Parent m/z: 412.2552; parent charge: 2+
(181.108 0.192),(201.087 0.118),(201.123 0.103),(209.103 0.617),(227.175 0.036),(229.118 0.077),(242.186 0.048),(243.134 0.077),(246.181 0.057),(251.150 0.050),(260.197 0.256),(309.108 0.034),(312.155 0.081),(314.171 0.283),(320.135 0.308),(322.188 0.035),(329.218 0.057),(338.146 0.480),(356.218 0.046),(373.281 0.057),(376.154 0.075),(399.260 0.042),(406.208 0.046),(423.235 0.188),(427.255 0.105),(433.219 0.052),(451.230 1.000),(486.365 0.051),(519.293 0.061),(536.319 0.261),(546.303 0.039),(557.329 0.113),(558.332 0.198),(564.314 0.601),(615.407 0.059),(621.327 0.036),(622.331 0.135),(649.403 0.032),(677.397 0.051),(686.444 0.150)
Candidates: {"HAELLLK": "99%"}
Calculated mass: 822.4963 Da; Precursor error: -0.6 ppm; Cleavages seen: 6 of 6; Protein match: Cytidylate kinase (cmk, Q8KFN6); Position in protein: 162-168; Taxon: Chlorobaculum tepidum; Observed mass: 822.496 Da; Residues whose order the peaks leave open: none
Assignments: 181.11 (a2), 201.09 (int(AE)), 209.10 (b2), 227.18 (int(LL)), 242.19 (y2-18), 243.13 (int(EL)), 260.20 (y2), 314.17 (int(AEL)), 320.14 (b3-18), 338.15 (b3), 356.22 (int(ELL)), 373.28 (y3), 423.24 (a4), 427.26 (int(AELL)), 433.22 (b4-18), 451.23 (b4), 486.37 (y4), 536.32 (a5), 546.30 (b5-18), 564.31 (b5), 615.41 (y5), 649.40 (a6), 677.40 (b6), 686.44 (y6)

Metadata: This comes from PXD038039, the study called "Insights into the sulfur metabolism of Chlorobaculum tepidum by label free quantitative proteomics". This one is from Chlorobaculum tepidum TLS. Sample conditions: material: whole cell lysate; time: 20 hours post incubation. Digestion was done with trypsin. Fragmented by HCD.